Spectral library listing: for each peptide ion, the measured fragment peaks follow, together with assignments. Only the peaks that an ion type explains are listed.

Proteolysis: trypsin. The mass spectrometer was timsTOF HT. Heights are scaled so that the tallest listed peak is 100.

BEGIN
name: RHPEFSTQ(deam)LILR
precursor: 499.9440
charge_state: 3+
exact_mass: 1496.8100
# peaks
831.492 ... 2 y7
643.415 ... 5 y5
520.260 ... 32 b4
514.368 ... 7 y4
492.266 ... 20 a4
401.288 ... 22 y3
374.169 ... 3 internal-PEF
363.225 ... 3 a3
325.170 ... 2 b5-H2O++
294.167 ... 100 b2
288.202 ... 17 y2
277.141 ... 9 b2-NH3
276.158 ... 4 b2-H2O
271.175 ... 14 y2-NH3
266.172 ... 16 a2
243.136 ... 6 internal-Q(deam)L
235.117 ... 8 internal-HP
227.176 ... 6 internal-LI
227.103 ... 38 internal-PE
215.138 ... 4 internal-Q(deam)L-CO
199.106 ... 51 internal-PE-CO
86.097 ... 2 Imm-L/I
END
Confidence in the match: 0.99

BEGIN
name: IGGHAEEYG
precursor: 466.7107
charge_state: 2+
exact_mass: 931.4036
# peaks
694.314 ... 6 b7
565.279 ... 9 b6
537.279 ... 5 a6
436.234 ... 19 b5
365.197 ... 18 b4
337.201 ... 33 a4
330.134 ... 4 internal-AEE
323.147 ... 37 internal-GGHA
252.109 ... 89 internal-GGH
239.103 ... 100 y2
END
Confidence in the match: 0.98

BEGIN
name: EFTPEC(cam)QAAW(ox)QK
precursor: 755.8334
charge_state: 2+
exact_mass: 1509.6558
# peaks
1133.505 ... 2 y9
619.319 ... 3 y5
548.275 ... 5 y4
477.247 ... 3 y3
475.212 ... 4 b4
360.161 ... 2 b3-H2O
277.115 ... 45 b2
275.170 ... 5 y2
259.108 ... 13 b2-H2O
258.146 ... 9 y2-NH3
257.162 ... 9 y2-H2O
249.124 ... 100 a2
227.102 ... 18 internal-PE
199.107 ... 25 internal-TP
74.061 ... 2 Imm-T
END
Confidence in the match: 0.90